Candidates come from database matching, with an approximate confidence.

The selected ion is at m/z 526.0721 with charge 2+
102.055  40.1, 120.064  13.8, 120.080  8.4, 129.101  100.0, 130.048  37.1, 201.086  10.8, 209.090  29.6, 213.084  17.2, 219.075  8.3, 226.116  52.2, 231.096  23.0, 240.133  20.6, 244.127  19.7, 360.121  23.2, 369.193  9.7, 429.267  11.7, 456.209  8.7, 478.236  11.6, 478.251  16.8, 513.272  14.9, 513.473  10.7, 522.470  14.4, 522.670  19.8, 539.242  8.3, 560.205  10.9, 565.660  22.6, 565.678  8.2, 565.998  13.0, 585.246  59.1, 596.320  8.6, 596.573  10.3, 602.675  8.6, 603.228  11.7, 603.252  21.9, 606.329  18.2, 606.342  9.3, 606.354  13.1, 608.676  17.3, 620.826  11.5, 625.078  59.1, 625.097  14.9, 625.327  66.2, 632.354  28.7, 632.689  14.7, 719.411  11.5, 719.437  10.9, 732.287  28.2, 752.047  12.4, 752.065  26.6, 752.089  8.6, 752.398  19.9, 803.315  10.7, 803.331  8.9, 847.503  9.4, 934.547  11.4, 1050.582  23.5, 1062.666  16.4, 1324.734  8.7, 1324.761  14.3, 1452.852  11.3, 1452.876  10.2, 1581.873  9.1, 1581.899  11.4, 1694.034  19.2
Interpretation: not identified

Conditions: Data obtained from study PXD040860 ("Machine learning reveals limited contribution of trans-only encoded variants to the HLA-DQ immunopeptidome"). This sample is of Homo sapiens origin. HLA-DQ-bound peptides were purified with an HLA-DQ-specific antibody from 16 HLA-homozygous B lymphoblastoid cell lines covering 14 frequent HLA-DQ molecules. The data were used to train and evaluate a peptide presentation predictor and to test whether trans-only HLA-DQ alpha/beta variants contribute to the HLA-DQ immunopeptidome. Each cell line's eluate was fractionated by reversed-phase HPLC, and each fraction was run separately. Experimental condition: run type: fraction series; strain: IHW09060; material: HLA-homozygous B lymphoblastoid cells; medium: RPMI with 15% fetal bovine serum and sodium pyruvate; extract: HLA-DQ-bound peptides (SPVL3 antibody affinity eluate); fraction: RP-HPLC fraction 20. Protease treatment was omitted before the peptides were measured. MS used: TripleTOF 5600.